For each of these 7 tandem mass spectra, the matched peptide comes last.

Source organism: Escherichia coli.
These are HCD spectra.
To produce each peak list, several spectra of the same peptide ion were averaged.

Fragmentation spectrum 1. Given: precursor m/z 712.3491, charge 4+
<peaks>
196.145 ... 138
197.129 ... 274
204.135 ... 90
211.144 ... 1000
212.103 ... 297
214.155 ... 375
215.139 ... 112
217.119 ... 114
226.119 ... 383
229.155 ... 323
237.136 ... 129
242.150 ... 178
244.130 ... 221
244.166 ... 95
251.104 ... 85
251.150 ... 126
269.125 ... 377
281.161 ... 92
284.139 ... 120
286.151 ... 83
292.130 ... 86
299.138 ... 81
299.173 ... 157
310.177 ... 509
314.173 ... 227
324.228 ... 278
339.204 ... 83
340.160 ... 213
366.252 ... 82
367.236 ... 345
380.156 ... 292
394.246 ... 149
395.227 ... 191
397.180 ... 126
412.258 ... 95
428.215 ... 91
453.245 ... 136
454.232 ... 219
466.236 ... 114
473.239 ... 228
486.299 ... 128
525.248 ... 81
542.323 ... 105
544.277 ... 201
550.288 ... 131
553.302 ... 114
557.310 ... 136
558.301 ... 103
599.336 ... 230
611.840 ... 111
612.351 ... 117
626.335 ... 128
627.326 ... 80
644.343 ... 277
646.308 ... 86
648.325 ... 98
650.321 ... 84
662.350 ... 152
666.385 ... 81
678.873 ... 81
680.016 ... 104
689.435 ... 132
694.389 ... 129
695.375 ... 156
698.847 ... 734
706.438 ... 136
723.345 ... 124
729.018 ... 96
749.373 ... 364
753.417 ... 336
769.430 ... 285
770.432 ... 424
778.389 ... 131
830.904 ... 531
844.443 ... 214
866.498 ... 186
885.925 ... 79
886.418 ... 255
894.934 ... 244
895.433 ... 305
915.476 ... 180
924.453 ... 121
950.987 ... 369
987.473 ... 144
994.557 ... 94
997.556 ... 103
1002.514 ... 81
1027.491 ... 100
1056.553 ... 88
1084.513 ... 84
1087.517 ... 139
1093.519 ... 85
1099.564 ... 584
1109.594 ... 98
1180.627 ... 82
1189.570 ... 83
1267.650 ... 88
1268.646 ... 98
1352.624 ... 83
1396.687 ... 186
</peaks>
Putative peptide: QIGIYSPNGQQYTPQDREQVAYYK (0.99)
Theoretical neutral mass: 2845.3671 Da | Source protein: Pyruvate dehydrogenase E1 component (aceE, P0AFG8) | Protein positions: 535-558 | Taxon: Escherichia coli
Labelled peaks: 310.177 -> y2; 473.239 -> y3; 544.277 -> y4; 1056.553 -> y8; 650.321 -> y10 2+; 1396.687 -> y11; 698.847 -> y11 2+; 466.236 -> y11 3+; 749.373 -> y12 2+; 830.904 -> y13 2+; 894.934 -> y14 2+; 987.473 -> y16 2+; 729.018 -> y18 3+; 242.150 -> b2; 299.173 -> b3; 412.258 -> b4; 662.350 -> b6; 885.925 -> y14-H2O 2+; 886.418 -> y14-NH3 2+; 1084.513 -> y18-NH3 2+; 281.161 -> b3-H2O; 394.246 -> b4-H2O; 395.227 -> b4-NH3; 557.310 -> b5-H2O; 644.343 -> b6-H2O; 1093.519 -> b19-H2O 2+; 214.155 -> a2; 269.125 -> int. PNG; 299.138 -> int. SPN; 397.180 -> int. PNGQ; 428.215 -> int. EQVA; 525.248 -> int. PNGQQ; 895.433 -> y14 2+ isotope

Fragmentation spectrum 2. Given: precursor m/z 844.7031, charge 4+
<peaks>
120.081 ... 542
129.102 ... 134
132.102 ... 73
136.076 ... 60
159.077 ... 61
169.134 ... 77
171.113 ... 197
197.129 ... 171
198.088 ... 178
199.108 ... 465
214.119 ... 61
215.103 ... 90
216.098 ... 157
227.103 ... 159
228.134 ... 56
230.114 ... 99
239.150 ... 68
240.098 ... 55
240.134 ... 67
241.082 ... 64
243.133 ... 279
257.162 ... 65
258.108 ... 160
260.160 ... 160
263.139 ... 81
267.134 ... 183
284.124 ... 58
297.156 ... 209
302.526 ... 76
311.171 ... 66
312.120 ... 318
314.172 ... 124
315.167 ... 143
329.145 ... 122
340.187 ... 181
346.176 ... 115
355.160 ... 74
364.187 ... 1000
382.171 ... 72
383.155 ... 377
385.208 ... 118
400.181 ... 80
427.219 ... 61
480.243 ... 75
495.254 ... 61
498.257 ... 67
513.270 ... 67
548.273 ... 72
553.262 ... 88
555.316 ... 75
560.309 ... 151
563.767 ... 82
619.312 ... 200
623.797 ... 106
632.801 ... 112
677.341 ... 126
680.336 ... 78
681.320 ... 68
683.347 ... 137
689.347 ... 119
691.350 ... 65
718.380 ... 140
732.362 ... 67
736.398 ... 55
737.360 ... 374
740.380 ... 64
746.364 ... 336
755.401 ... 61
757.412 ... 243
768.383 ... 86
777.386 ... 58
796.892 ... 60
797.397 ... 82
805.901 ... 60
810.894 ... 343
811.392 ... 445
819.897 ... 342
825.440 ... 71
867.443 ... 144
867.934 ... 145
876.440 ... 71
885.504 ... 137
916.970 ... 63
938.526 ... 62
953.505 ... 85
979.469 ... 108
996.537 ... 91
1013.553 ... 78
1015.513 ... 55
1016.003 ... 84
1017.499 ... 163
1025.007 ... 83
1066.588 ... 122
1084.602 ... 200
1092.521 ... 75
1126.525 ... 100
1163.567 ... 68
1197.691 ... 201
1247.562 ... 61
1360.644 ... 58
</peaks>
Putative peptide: QEAALGAGAAHSEALNFIVNTILAQKPELSAQL (0.99)
Theoretical neutral mass: 3374.7834 Da | Source protein: Acetate kinase (ackA, P0A6A3) | Protein positions: 53-85 | Taxon: Escherichia coli
Labelled peaks: 132.102 -> y1; 260.160 -> y2; 757.412 -> y7; 885.504 -> y8; 1013.553 -> y9; 1084.602 -> y10; 1197.691 -> y11; 258.108 -> b2; 329.145 -> b3; 400.181 -> b4; 513.270 -> b5; 632.801 -> b14 2+; 689.347 -> b15 2+; 746.364 -> b16 2+; 819.897 -> b17 2+; 876.440 -> b18 2+; 243.133 -> y2-NH3; 314.172 -> y3-NH3; 740.380 -> y7-NH3; 996.537 -> y9-NH3; 1066.588 -> y10-H2O; 240.098 -> b2-H2O; 241.082 -> b2-NH3; 312.120 -> b3-NH3; 382.171 -> b4-H2O; 383.155 -> b4-NH3; 495.254 -> b5-H2O; 553.262 -> b6-NH3; 680.336 -> b8-H2O; 681.320 -> b8-NH3; 480.243 -> b11-H2O 2+; 1247.562 -> b14-NH3; 623.797 -> b14-H2O 2+; 1360.644 -> b15-NH3; 737.360 -> b16-H2O 2+; 810.894 -> b17-H2O 2+; 811.392 -> b17-NH3 2+; 867.443 -> b18-H2O 2+; 867.934 -> b18-NH3 2+; 916.970 -> b19-H2O 2+; 1025.007 -> b21-NH3 2+; 230.114 -> a2; 159.077 -> int. SA; 171.113 -> int. LG; 198.088 -> int. NT-H2O; 199.108 -> int. PE-CO; 214.119 -> int. VN; 216.098 -> int. NT; 227.103 -> int. PE; 228.134 -> int. LN; 257.162 -> int. QK; 297.156 -> int. VNT-H2O; 315.167 -> int. VNT; 340.187 -> int. PEL; 385.208 -> int. EAAL; 427.219 -> int. PELS; 498.257 -> int. PELSA; 120.081 -> imm F

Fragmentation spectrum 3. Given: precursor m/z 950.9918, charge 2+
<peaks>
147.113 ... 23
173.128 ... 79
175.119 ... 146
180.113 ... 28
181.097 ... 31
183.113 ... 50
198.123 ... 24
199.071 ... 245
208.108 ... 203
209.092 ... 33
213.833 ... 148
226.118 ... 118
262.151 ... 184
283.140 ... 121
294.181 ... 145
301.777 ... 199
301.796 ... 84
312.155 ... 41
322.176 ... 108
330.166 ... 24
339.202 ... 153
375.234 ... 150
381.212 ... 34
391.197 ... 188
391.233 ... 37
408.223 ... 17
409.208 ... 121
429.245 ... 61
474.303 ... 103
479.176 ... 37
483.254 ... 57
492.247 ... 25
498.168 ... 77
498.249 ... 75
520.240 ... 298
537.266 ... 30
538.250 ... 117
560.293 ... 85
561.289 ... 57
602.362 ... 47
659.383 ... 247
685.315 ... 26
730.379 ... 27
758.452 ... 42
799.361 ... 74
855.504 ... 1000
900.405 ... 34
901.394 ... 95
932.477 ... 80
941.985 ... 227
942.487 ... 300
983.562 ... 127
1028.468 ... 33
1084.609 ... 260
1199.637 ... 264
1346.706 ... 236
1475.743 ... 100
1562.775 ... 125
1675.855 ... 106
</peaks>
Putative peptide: QPLSEFDTQPVGQVISR (0.99)
Theoretical neutral mass: 1899.9690 Da | Source protein: Multidrug resistance-like ATP-binding protein MdlB (mdlB, P0AAG5) | Protein positions: 111-127 | Taxon: Escherichia coli
Labelled peaks: 175.119 -> y1; 262.151 -> y2; 375.234 -> y3; 474.303 -> y4; 602.362 -> y5; 659.383 -> y6; 758.452 -> y7; 855.504 -> y8; 983.562 -> y9; 1084.609 -> y10; 1199.637 -> y11; 1346.706 -> y12; 1475.743 -> y13; 1562.775 -> y14; 1675.855 -> y15; 226.118 -> b2; 339.202 -> b3; 208.108 -> b2-H2O; 209.092 -> b2-NH3; 322.176 -> b3-NH3; 408.223 -> b4-H2O; 409.208 -> b4-NH3; 537.266 -> b5-H2O; 538.250 -> b5-NH3; 685.315 -> b6-NH3; 799.361 -> b7-H2O; 900.405 -> b8-H2O; 901.394 -> b8-NH3; 1028.468 -> b9-H2O; 198.123 -> a2; 941.985 -> p-H2O 2+; 312.155 -> int. LSE-H2O; 330.166 -> int. LSE; 479.176 -> int. SEFD; 942.487 -> p-H2O 2+ isotope

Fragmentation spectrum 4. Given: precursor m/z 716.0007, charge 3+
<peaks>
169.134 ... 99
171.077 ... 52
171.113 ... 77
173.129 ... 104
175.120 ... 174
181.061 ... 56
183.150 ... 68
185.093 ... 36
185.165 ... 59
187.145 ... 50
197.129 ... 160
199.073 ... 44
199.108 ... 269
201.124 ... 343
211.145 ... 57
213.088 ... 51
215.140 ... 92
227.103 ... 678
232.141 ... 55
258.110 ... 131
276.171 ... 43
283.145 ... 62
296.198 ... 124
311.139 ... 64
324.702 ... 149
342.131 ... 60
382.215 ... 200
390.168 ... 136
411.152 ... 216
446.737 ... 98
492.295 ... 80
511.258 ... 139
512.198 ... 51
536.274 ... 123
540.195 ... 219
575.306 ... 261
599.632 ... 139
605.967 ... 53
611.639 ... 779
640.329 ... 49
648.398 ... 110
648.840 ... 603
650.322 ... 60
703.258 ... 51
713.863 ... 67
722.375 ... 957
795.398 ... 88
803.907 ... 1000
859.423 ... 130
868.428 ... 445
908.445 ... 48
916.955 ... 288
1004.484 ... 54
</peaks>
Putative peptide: Q(pyro)SDPEYFFKEEDRLFGR (0.99)
Theoretical neutral mass: 2144.9803 Da | Source protein: Tyrosine--tRNA ligase (tyrS, P0AGJ9) | Protein positions: 391-407 | Taxon: Escherichia coli
Labelled peaks: 175.120 -> y1; 232.141 -> y2; 492.295 -> y4; 648.398 -> y5; 324.702 -> y5 2+; 382.215 -> y6 2+; 446.737 -> y7 2+; 511.258 -> y8 2+; 575.306 -> y9 2+; 648.840 -> y10 2+; 722.375 -> y11 2+; 803.907 -> y12 2+; 868.428 -> y13 2+; 916.955 -> y14 2+; 611.639 -> y14 3+; 199.073 -> b2; 411.152 -> b4; 540.195 -> b5; 703.258 -> b6; 1004.484 -> y8-NH3; 640.329 -> y10-NH3 2+; 713.863 -> y11-NH3 2+; 795.398 -> y12-NH3 2+; 859.423 -> y13-H2O 2+; 908.445 -> y14-NH3 2+; 181.061 -> b2-H2O; 171.077 -> a2; 512.198 -> a5; 185.093 -> int. DP-CO; 199.108 -> int. PE-CO; 213.088 -> int. DP; 227.103 -> int. PE; 276.171 -> int. FK; 283.145 -> int. YF-CO; 311.139 -> int. YF; 342.131 -> int. DPE; 390.168 -> int. PEY

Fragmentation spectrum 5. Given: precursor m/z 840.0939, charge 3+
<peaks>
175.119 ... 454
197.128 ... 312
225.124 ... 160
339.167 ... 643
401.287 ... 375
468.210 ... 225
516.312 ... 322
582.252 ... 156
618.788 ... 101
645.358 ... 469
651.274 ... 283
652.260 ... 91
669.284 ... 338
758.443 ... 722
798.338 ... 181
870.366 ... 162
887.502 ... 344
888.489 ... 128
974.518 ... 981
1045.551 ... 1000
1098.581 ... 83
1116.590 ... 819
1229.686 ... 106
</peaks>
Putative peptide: Q(pyro)LNENSFAITTSLAASEIEDLIR (0.99)
Theoretical neutral mass: 2517.2599 Da | Source protein: Endoribonuclease antitoxin GhoS (ghoS, P0AF61) | Protein positions: 49-71 | Taxon: Escherichia coli
Labelled peaks: 175.119 -> y1; 401.287 -> y3; 516.312 -> y4; 645.358 -> y5; 758.443 -> y6; 974.518 -> y8; 1045.551 -> y9; 1116.590 -> y10; 1229.686 -> y11; 225.124 -> b2; 339.167 -> b3; 468.210 -> b4; 582.252 -> b5; 669.284 -> b6; 1098.581 -> y10-H2O; 651.274 -> b6-H2O; 652.260 -> b6-NH3; 798.338 -> b7-H2O; 870.366 -> b8-NH3; 197.128 -> a2

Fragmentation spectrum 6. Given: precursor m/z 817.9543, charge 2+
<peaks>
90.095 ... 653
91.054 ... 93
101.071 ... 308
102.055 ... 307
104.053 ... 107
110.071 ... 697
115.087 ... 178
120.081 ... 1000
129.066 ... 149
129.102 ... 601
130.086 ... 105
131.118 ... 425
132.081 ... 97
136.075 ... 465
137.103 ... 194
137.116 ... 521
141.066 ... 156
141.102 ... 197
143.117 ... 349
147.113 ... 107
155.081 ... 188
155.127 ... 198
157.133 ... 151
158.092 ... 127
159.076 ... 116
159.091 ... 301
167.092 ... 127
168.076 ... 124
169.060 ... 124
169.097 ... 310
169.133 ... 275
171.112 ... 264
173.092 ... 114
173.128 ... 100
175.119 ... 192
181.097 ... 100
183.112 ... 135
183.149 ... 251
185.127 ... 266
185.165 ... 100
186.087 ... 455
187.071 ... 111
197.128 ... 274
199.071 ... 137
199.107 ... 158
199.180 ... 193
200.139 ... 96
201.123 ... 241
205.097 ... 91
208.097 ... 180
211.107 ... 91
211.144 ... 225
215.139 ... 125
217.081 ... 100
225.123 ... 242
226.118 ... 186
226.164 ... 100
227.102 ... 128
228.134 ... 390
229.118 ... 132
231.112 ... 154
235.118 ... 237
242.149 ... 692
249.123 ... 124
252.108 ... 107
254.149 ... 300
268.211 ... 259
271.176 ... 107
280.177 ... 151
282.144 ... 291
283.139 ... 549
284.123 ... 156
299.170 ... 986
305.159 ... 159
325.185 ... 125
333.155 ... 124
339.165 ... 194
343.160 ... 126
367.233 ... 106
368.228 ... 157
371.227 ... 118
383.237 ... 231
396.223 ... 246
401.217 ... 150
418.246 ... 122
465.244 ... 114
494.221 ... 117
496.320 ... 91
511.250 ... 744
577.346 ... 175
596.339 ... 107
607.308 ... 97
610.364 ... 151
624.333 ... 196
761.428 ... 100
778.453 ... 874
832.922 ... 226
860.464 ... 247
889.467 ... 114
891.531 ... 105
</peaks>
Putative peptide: PLLSHNLPADFAALR (0.85)
Theoretical neutral mass: 1633.8940 Da | Source protein: Threonine synthase (thrC, P00934) | Protein positions: 407-421 | Taxon: Escherichia coli
Labelled peaks: 175.119 -> y1; 577.346 -> y5; 860.464 -> y8; 211.144 -> b2; 158.092 -> y1-NH3; 271.176 -> y2-NH3; 183.149 -> a2; 110.071 -> imm H; 120.081 -> imm F

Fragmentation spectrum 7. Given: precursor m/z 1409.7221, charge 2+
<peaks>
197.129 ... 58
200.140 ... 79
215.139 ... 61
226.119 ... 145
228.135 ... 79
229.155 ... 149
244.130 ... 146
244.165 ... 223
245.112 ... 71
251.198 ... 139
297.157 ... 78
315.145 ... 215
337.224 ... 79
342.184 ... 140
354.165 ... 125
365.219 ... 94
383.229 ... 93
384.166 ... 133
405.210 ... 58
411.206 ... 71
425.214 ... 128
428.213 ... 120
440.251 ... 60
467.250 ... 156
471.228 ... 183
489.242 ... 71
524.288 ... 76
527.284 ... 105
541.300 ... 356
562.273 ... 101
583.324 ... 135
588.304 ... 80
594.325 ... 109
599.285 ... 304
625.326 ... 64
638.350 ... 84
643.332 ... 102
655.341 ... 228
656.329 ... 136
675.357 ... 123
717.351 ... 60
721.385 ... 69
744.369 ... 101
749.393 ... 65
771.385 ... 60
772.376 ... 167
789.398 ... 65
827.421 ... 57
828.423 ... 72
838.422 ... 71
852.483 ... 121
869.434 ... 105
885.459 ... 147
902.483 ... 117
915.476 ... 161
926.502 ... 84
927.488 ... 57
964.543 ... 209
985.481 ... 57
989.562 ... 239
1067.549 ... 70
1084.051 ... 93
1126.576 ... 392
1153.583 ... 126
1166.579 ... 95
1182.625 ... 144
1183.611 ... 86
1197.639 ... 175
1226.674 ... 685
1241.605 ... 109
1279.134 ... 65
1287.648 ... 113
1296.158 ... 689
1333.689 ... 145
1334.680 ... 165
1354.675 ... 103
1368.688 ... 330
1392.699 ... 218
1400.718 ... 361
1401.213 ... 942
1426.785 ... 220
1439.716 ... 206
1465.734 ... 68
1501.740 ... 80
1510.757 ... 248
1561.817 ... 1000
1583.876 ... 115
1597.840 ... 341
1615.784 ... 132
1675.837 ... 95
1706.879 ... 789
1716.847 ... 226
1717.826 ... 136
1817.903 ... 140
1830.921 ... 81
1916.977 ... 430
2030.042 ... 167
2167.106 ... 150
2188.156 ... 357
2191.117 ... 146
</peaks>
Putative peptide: QVPQAQHISLTNFLDSGLYTSLTER (0.99)
Theoretical neutral mass: 2817.4297 Da | Source protein: PTS system mannitol-specific EIICBA component (mtlA, P00550) | Protein positions: 440-464 | Taxon: Escherichia coli
Labelled peaks: 405.210 -> y3; 869.434 -> y7; 1126.576 -> y10; 1241.605 -> y11; 1354.675 -> y12; 1501.740 -> y13; 1615.784 -> y14; 1716.847 -> y15; 915.476 -> y16 2+; 1916.977 -> y17; 2030.042 -> y18; 2167.106 -> y19; 1084.051 -> y19 2+; 1183.611 -> y21 2+; 1296.158 -> y23 2+; 228.135 -> b2; 524.288 -> b5; 789.398 -> b7; 902.483 -> b8; 588.304 -> y5-NH3; 1287.648 -> y23-NH3 2+; 771.385 -> b7-H2O; 772.376 -> b7-NH3; 885.459 -> b8-NH3; 1675.837 -> b15-NH3; 838.422 -> b15-NH3 2+; 200.140 -> a2; 1400.718 -> p-H2O 2+; 1401.213 -> p-NH3 2+; 297.157 -> int. PQA; 425.214 -> int. PQAQ; 562.273 -> int. PQAQH; 675.357 -> int. PQAQHI; 1717.826 -> y15 isotope